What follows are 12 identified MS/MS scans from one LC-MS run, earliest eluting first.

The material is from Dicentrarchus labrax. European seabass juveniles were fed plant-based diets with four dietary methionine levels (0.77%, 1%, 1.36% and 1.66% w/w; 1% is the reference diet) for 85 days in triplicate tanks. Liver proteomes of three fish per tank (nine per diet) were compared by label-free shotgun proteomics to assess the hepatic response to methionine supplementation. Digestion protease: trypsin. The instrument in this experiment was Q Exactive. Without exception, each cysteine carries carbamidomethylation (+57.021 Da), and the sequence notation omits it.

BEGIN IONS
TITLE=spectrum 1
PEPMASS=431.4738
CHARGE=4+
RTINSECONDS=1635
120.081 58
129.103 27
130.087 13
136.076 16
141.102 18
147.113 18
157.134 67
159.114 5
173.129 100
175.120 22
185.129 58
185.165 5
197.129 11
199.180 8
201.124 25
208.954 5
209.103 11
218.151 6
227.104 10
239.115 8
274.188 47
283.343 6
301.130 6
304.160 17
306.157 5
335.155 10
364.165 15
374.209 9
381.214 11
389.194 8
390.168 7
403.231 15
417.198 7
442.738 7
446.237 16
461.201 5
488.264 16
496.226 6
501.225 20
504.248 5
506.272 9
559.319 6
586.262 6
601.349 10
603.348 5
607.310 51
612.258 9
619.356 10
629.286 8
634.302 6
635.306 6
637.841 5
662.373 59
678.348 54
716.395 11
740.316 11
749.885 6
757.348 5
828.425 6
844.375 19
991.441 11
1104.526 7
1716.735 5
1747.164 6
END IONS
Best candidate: IPAHTVIFSQQHCGK, confident, 99%
Elemental formula: C76H119N23O21S
Theoretical neutral mass: 1721.8672 Da
Bond coverage: 8 of 14
Protein's organism: Dicentrarchus labrax
Peak labels: 120.081 imm. F, 129.103 y1-H2O, 130.087 y1-NH3, 147.113 y1, 306.157 int PAH, 364.165 y3, 496.226 y8²⁺, 501.225 y4, 506.272 int PAHTV, 601.349 b6-H2O, 612.258 y5-NH3, 619.356 b6, 629.286 y5, 740.316 y6-NH3, 757.348 y6, 844.375 y7, 991.441 y8, 1104.526 y9

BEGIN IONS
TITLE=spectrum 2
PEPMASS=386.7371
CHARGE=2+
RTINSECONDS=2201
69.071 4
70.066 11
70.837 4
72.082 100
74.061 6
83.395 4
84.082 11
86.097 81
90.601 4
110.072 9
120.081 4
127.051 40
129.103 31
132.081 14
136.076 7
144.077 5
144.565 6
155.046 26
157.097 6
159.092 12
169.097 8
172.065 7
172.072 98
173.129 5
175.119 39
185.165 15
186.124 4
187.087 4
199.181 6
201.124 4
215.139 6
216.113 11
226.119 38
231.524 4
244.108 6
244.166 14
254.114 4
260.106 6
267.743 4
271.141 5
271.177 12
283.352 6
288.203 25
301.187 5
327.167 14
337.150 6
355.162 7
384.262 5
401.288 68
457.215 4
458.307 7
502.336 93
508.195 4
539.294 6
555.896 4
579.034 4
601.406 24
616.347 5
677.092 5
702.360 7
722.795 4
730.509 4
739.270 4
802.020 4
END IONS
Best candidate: GNVTLLR, confident, 99%
Elemental formula: C33H61N11O10
Theoretical neutral mass: 771.4603 Da
Bond coverage: 5 of 6
Peak labels: 72.082 imm. V, 74.061 imm. T, 86.097 imm. L/I, 144.077 a2, 155.046 b2-NH3, 172.072 b2, 173.129 int VT-CO, 175.119 y1, 201.124 int VT, 215.139 int TL, 254.114 b3-NH3, 271.141 b3, 271.177 y2-NH3, 288.203 y2, 355.162 b4-NH3, 384.262 y3-NH3, 401.288 y3, 502.336 y4, 601.406 y5

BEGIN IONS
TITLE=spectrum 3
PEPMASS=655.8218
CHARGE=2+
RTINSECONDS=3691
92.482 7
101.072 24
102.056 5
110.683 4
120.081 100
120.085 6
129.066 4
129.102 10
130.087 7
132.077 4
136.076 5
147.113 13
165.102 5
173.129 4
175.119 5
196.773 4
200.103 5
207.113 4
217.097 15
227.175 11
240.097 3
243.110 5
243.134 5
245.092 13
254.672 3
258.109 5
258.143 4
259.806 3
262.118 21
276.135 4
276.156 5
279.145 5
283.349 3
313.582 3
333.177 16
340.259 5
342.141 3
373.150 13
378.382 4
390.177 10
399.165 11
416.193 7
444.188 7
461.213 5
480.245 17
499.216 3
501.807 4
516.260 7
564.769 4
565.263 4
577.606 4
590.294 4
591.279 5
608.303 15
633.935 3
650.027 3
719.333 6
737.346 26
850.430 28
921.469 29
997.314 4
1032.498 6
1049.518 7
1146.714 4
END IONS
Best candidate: FNQALEQFGEK, confident, 99%
Elemental formula: C59H87N15O19
Theoretical neutral mass: 1309.6303 Da
Bond coverage: 9 of 10
Protein's organism: Dicentrarchus labrax
Peak labels: 101.072 imm. Q, 102.056 imm. E, 120.081 imm. F, 129.102 y1-H2O, 130.087 y1-NH3, 147.113 y1, 200.103 int QA, 240.097 int EQ-H2O, 243.110 int NQ, 243.134 int LE, 245.092 b2-NH3, 258.109 int EQ, 258.143 y2-H2O, 262.118 b2, 276.135 int QF, 276.156 y2, 333.177 y3, 373.150 b3-NH3, 390.177 b3, 444.188 b4-NH3, 461.213 b4, 480.245 y4, 516.260 y9-H2O²⁺, 590.294 y5-H2O, 591.279 y5-NH3, 608.303 y5, 719.333 y6-H2O, 737.346 y6, 850.430 y7, 921.469 y8, 1032.498 y9-NH3, 1049.518 y9

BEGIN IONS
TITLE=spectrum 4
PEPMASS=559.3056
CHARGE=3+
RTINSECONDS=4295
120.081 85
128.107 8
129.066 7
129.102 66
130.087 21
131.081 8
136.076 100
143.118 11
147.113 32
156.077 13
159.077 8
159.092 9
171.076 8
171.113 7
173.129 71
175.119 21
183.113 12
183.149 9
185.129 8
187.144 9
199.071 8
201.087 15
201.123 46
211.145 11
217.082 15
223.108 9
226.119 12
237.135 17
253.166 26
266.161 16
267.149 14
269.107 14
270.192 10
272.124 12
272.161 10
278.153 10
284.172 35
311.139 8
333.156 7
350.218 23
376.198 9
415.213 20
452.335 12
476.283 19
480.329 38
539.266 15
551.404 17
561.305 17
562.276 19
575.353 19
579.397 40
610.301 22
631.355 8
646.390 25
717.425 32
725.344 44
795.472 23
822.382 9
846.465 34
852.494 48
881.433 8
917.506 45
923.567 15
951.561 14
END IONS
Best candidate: LRPLVTDGVYFMHK, confident, 99%
Elemental formula: C78H122N20O19S
Theoretical neutral mass: 1674.8916 Da
Bond coverage: 10 of 13
Protein's organism: Dicentrarchus labrax
Peak labels: 120.081 imm. F, 129.102 y1-H2O, 130.087 y1-NH3, 136.076 imm. Y, 147.113 y1, 173.129 int VT-CO, 175.119 b3-H2O²⁺, 183.113 int VT-H2O, 183.149 int PL-CO, 199.071 int TD-H2O, 201.123 int VT, 211.145 int PL, 217.082 int TD, 253.166 b2-NH3, 266.161 y2-H2O, 269.107 int MH, 270.192 b2, 272.124 int DGV, 284.172 y2, 311.139 int YF, 350.218 b3-NH3, 415.213 y3, 452.335 a4, 476.283 b9²⁺, 480.329 b4, 551.404 a5, 562.276 y4, 579.397 b5, 631.355 b11²⁺, 725.344 y5, 795.472 b7, 852.494 b8, 881.433 y7, 923.567 a9, 951.561 b9

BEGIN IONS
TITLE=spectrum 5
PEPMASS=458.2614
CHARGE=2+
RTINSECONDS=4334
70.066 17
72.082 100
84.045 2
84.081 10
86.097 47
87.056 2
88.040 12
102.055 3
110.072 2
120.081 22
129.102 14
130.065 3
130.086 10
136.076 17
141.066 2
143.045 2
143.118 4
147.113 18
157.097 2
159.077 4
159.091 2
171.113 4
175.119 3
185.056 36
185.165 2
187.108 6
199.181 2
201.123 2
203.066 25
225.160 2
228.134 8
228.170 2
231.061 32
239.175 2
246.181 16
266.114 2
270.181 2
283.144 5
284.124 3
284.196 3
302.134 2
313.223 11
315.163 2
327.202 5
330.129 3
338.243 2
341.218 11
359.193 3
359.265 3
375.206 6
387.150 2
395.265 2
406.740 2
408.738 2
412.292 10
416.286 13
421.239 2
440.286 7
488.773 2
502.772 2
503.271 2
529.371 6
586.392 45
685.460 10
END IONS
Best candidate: DDVGLGLVK, confident, 99%
Elemental formula: C40H70N10O14
Theoretical neutral mass: 914.5073 Da
Bond coverage: 7 of 8
Protein's organism: Dicentrarchus labrax
Peak labels: 72.082 imm. V, 84.081 imm. K-NH3, 86.097 imm. L/I, 88.040 a1, 129.102 y1-H2O, 130.086 y1-NH3, 143.118 int GL-CO, 147.113 y1, 157.097 int VG, 171.113 int GL, 203.066 a2, 228.134 int GLG, 228.170 y2-H2O, 231.061 b2, 246.181 y2, 270.181 int VGL, 284.196 int LGL, 302.134 a3, 327.202 int VGLG, 330.129 b3, 341.218 int GLGL, 359.265 y3, 387.150 b4, 416.286 y4, 529.371 y5, 586.392 y6, 685.460 y7

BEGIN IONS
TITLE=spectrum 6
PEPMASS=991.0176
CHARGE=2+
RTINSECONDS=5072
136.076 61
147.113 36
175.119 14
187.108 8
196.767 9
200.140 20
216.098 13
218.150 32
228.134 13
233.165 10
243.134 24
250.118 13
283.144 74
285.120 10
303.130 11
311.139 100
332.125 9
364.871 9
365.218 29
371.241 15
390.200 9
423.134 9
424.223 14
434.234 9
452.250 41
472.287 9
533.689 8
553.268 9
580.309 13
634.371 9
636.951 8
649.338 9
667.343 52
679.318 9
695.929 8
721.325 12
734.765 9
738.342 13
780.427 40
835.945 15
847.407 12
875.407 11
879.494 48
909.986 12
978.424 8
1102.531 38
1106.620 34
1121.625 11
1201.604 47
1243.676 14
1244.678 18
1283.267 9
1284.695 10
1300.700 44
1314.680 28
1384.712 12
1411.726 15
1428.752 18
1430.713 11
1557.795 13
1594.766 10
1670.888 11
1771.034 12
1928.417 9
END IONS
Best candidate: YFIEQGHNIVLSQSFAK, confident, 99%
Elemental formula: C92H137N23O26
Theoretical neutral mass: 1980.0105 Da
Bond coverage: 14 of 16
Protein's organism: Dicentrarchus labrax
Peak labels: 136.076 imm. Y, 147.113 y1, 200.140 y2-H2O, 216.098 int SQ, 218.150 y2, 228.134 int NI, 243.134 int IE, 283.144 a2, 285.120 int SQS-H2O, 303.130 int SQS, 311.139 b2, 365.218 y3, 390.200 int FIE, 424.223 b3, 452.250 y4, 553.268 b4, 580.309 y5, 667.343 y6, 721.325 b6-NH3, 738.342 b6, 780.427 y7, 835.945 y15²⁺, 847.407 a7, 875.407 b7, 879.494 y8, 1102.531 b9, 1106.620 y10, 1201.604 b10, 1243.676 y11, 1244.678 y11 M+1, 1300.700 y12, 1314.680 b11, 1411.726 y13-NH3, 1428.752 y13, 1557.795 y14, 1670.888 y15

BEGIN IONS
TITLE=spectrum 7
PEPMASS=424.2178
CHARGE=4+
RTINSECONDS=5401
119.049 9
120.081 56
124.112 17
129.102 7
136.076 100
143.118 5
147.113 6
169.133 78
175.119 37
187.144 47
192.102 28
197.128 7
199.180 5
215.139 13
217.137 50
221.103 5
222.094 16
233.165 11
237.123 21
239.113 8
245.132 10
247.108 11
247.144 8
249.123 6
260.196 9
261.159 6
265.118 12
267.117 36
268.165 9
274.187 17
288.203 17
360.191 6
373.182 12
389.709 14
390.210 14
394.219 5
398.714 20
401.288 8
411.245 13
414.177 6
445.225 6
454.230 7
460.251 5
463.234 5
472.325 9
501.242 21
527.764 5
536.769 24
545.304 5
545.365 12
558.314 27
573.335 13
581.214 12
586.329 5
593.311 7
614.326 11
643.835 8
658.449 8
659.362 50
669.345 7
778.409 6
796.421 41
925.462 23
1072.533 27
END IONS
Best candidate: IMYTIFEHTFHVR, confident, 99%
Elemental formula: C80H116N20O19S
Theoretical neutral mass: 1692.8446 Da
Bond coverage: 11 of 12
Peak labels: 120.081 imm. F, 136.076 imm. Y, 175.119 y1, 187.144 int TI-CO, 197.128 int TI-H2O, 215.139 int TI, 217.137 a2, 221.103 int HT-H2O, 233.165 int IF-CO, 237.123 int YT-CO, 239.113 int HT, 245.132 b2, 247.108 int YT-H2O, 249.123 int TF, 261.159 int IF, 265.118 int YT, 274.187 y2, 389.709 y6-H2O²⁺, 390.210 y6-H2O²⁺ M+1, 394.219 y3-NH3, 398.714 y6²⁺, 411.245 y3, 414.177 int FEH, 454.230 y7-H2O²⁺, 463.234 y7²⁺, 527.764 y8-H2O²⁺, 536.769 y8²⁺, 558.314 y4, 593.311 y9²⁺, 643.835 y10²⁺, 659.362 y5, 778.409 y6-H2O, 796.421 y6, 925.462 y7, 1072.533 y8

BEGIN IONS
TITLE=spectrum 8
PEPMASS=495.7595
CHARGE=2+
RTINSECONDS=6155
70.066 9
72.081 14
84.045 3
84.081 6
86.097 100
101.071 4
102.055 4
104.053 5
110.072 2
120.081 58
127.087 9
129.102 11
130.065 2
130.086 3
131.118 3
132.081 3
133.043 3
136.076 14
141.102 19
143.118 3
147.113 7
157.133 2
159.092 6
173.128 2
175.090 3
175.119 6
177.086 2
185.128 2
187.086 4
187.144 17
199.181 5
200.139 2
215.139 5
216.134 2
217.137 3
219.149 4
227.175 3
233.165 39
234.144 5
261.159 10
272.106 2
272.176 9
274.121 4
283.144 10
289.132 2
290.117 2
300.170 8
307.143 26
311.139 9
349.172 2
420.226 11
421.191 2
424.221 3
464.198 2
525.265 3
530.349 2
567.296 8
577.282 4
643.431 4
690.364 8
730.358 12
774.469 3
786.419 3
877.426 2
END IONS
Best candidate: LFYFLCK, confident, 99%
Elemental formula: C50H71N9O10S
Theoretical neutral mass: 989.5045 Da
Bond coverage: 6 of 6
Protein's organism: Dicentrarchus labrax
Peak labels: 84.081 imm. K-NH3, 86.097 imm. L/I, 120.081 imm. F, 129.102 y1-H2O, 130.086 y1-NH3, 133.043 imm. C(cam), 136.076 imm. Y, 147.113 y1, 233.165 a2, 261.159 b2, 274.121 int LC, 283.144 int FY-CO, 289.132 y2-H2O, 290.117 y2-NH3, 307.143 y2, 311.139 int FY, 420.226 y3, 421.191 int FLC, 424.221 b3, 567.296 y4, 730.358 y5, 877.426 y6

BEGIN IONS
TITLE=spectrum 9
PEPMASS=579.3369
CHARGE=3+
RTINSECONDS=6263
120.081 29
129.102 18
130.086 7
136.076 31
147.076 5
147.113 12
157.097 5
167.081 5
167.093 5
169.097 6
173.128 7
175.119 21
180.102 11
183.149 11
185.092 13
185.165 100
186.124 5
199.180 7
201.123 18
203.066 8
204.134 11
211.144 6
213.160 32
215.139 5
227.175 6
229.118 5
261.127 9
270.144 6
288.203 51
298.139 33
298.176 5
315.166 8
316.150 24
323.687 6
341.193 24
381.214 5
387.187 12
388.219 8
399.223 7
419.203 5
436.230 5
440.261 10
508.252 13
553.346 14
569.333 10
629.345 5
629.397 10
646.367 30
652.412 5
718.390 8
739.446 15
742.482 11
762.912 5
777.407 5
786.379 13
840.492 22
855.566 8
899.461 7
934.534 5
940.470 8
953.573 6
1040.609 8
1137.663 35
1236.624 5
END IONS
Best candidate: LVDSLAPSITSVLVHGK, confident, 99%
Elemental formula: C78H134N20O24
Theoretical neutral mass: 1734.9880 Da
Bond coverage: 12 of 16
Protein's organism: Dicentrarchus labrax
Peak labels: 129.102 y1-H2O, 130.086 y1-NH3, 147.113 y1, 185.165 a2, 186.124 y2-H2O, 204.134 y2, 213.160 b2, 298.139 int DSL-H2O, 298.176 int PSI, 316.150 int DSL, 341.193 y3, 387.187 int DSLA, 399.223 int PSIT, 440.261 y4, 553.346 y5, 569.333 y11²⁺, 652.412 y6, 739.446 y7, 840.492 y8, 953.573 y9, 1040.609 y10, 1137.663 y11

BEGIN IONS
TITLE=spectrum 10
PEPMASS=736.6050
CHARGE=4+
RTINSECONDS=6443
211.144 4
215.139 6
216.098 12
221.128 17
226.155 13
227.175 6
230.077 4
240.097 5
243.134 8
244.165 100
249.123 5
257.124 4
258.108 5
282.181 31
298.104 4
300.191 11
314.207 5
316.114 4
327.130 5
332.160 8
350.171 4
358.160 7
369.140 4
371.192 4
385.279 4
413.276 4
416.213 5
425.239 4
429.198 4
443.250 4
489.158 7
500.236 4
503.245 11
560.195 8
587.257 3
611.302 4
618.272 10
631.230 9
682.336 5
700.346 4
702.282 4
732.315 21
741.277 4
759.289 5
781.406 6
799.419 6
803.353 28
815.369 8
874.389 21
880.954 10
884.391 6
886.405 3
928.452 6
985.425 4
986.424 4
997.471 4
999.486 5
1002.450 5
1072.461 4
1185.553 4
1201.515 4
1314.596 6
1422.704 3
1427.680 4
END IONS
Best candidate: VSILEDAALDSFHSQISQQAANDSGDPK, fairly confident, 90%
Elemental formula: C124H195N35O48
Theoretical neutral mass: 2942.3894 Da
Bond coverage: 11 of 27
Peak labels: 215.139 int LE-CO, 216.098 int SQ, 226.155 y2-H2O, 227.175 int IL, 230.077 int ND, 243.134 int LE, 244.165 y2, 257.124 int QQ, 258.108 int DAA, 282.181 b3-H2O, 298.104 int EDA-H2O, 300.191 b3, 314.207 int SIL, 316.114 int EDA, 358.160 int LED, 371.192 int DAAL, 385.279 a4, 413.276 b4, 416.213 y4, 429.198 int LEDA, 443.250 int SILE, 503.245 y5, 618.272 y6, 732.315 y7, 781.406 b8-H2O, 799.419 b8, 803.353 y8, 874.389 y9, 985.425 y10-NH3, 986.424 y10-NH3 M+1, 1002.450 y10

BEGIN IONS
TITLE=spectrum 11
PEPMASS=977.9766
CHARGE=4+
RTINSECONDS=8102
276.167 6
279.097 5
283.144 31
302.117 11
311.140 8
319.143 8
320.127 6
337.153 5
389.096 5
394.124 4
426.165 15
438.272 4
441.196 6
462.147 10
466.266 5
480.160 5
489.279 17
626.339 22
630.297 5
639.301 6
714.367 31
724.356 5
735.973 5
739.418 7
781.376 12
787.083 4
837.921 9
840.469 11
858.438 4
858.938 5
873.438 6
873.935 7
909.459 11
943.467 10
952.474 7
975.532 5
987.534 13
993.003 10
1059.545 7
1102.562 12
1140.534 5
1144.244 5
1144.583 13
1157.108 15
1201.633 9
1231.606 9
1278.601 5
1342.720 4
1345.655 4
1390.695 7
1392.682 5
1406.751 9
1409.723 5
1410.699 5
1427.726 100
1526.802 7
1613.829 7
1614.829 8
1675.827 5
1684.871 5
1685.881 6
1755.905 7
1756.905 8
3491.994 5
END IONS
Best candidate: TMSCPPTGISEEELSHIGNIAASVPVEDFTIHGGLSR, fairly confident, 90%
Elemental formula: C167H266N46O58S2
Theoretical neutral mass: 3907.8721 Da
Bond coverage: 14 of 36
Protein's organism: Dicentrarchus labrax
Peak labels: 302.117 b3-H2O, 320.127 b3, 441.196 int PVED, 462.147 b4-H2O, 466.266 int PPTGI, 480.160 b4, 489.279 y5, 626.339 y6, 714.367 y13²⁺, 739.418 y7, 840.469 y8, 987.534 y9, 1102.562 y10, 1231.606 y11, 1409.723 y13-H2O, 1410.699 y13-NH3, 1427.726 y13, 1526.802 y14, 1613.829 y15, 1614.829 y15 M+1, 1684.871 y16, 1685.881 y16 M+1, 1755.905 y17, 1756.905 y17 M+1

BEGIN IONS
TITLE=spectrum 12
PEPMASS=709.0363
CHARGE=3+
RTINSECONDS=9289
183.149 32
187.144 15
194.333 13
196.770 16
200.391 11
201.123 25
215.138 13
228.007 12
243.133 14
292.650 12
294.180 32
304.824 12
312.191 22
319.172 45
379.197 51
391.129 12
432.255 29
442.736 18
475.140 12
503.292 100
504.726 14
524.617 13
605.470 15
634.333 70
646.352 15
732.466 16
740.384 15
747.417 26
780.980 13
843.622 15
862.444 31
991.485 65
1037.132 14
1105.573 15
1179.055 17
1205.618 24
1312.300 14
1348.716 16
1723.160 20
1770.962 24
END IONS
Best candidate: (pyro)-QGLPLTAGAQTLEDLMALSGR, fairly confident, 90%
Elemental formula: C91H153N25O31S
Theoretical neutral mass: 2124.0885 Da
Bond coverage: 9 of 20
Protein's organism: Dicentrarchus labrax
Peak labels: 187.144 int LT-CO, 201.123 int LS, 215.138 int LT, 243.133 int LE, 294.180 int PLT-H2O, 312.191 int PLT, 319.172 y3, 379.197 b4, 432.255 y4, 503.292 y5, 634.333 y6, 646.352 b7-H2O, 747.417 y7, 862.444 y8, 991.485 y9, 1205.618 y11